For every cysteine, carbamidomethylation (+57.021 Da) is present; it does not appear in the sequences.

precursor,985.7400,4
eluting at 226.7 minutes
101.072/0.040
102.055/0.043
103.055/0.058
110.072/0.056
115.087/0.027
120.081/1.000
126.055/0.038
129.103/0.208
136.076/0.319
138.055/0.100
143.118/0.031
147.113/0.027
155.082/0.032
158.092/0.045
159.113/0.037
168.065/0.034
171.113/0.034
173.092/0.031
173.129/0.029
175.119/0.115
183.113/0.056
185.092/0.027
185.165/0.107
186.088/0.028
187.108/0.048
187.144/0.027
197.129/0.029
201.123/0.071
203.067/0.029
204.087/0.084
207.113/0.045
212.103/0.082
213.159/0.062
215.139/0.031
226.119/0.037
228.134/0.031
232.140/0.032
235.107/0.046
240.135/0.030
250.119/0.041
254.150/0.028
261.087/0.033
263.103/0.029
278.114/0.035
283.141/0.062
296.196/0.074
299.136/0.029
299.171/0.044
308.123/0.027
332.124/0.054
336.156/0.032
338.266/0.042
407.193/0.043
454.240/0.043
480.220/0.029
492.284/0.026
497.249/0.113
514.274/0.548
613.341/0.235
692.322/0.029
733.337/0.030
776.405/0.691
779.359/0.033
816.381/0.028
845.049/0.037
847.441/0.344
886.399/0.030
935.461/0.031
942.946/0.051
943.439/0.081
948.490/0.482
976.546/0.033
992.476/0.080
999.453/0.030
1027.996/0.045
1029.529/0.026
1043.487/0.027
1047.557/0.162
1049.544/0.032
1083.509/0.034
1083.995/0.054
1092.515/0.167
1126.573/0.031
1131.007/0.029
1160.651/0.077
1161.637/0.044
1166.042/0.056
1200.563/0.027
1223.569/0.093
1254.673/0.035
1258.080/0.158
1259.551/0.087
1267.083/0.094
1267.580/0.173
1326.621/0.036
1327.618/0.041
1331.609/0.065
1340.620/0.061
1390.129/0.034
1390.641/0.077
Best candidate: VSYGIGDEEHDQEGRVIVAEFDSFVLVTAYVPNAGR at M+1, strong
PTMs: none
Matched intensity: 77%
Bonds covered: 21 of 35
Source protein: DNA repair nuclease/redox regulator APEX1 (APEX1, P27695)
Position in protein: 142-177
Organism: Homo sapiens
Stretches of unproven order: V1-S2, Y3-G4, I5-D7, E8-V16, P32-A34
Peak labels: 101.07 = imm. Q, 102.06 = imm. E, 110.07 = imm. H, 120.08 = imm. F, 136.08 = imm. Y, 143.12 = GI-CO internal, 155.08 = TA-H2O internal, 158.09 = y1-NH3, 159.11 = a2, 171.11 = GI internal, 173.09 = TA internal, 173.13 = VT-CO internal, 175.12 = y1, 183.11 = VT-H2O internal, 185.17 = VI-CO internal, 186.09 = NA internal, 187.11 = b2, 197.13 = VP internal, 201.12 = VT internal, 203.07 = DS internal, 207.11 = SF-CO internal, 212.10 = PN internal, 213.16 = VI internal, 228.13 = GIG internal, 232.14 = y2, 235.11 = SF internal, 263.10 = FD internal, 283.14 = PNA internal, 308.12 = SYG internal, 336.16 = TAY internal, 407.19 = b4, 497.25 = y5-NH3, 514.27 = y5, 613.34 = y6, 692.32 = b7, 776.41 = y7, 845.05 = b23+++, 847.44 = y8, 886.40 = b16++, 942.95 = b17++, 948.49 = y9, 992.48 = b18++, 1028.00 = b19++, 1047.56 = y10, 1083.51 = b20-H2O++, 1084.00 = b20-NH3++, 1092.52 = b20++, 1160.65 = y11, 1166.04 = b21++, 1223.57 = b22++, 1258.08 = b23-H2O++, 1267.08 = b23++, 1267.58 = b23++ M+1, 1331.61 = b24-H2O++, 1340.62 = b24++

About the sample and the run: This sample is of Homo sapiens origin. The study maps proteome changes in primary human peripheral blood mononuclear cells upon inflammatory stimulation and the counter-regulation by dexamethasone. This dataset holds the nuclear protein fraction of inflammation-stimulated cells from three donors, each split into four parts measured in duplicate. Sample details: material: peripheral blood mononuclear cells; treatment: inflammatory stimulation; extract: nuclear proteins; method: Q Exactive LC-MS/MS. The proteins were cleaved with trypsin. Fragmentation type: HCD.